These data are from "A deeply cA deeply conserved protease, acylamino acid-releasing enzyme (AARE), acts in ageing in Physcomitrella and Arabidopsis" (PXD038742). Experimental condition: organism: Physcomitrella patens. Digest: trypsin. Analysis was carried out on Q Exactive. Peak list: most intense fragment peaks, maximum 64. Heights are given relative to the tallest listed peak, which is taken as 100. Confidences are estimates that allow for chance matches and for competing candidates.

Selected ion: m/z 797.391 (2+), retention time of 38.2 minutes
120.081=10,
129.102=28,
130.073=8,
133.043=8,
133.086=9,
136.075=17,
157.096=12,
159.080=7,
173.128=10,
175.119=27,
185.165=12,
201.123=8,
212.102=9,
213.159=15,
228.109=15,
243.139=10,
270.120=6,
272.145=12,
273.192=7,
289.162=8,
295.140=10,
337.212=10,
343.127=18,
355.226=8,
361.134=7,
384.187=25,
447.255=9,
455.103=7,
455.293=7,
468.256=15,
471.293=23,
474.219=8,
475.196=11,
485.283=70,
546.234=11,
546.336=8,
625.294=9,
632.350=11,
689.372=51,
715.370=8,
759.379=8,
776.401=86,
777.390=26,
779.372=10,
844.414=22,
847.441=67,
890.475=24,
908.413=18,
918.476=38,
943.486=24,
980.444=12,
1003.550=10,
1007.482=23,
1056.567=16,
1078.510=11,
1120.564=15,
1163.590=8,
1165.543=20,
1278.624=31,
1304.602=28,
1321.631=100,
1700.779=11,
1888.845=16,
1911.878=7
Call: ISDSALVESAM[Oxidation]LADR (0.90)
Mods: oxidation on M11
Chemical formula: C65H112N18O26S
Calculated monoisotopic mass: 1592.7716 Da
Backbone bonds with an ion: 7 of 14
Neutral mass: 1592.767 Da
Order not fixed by the main ion series: I1-S2, S4-A5, S9-D14
Peak assignments: 173.128 a2, 175.119 y1, 201.123 b2, 474.219 b5, 715.370 y7-64, 779.372 y7, 844.414 y8-64, 908.413 y8, 943.486 y9-64, 1007.482 y9, 1056.567 y10-64, 1120.564 y10, 1278.624 y12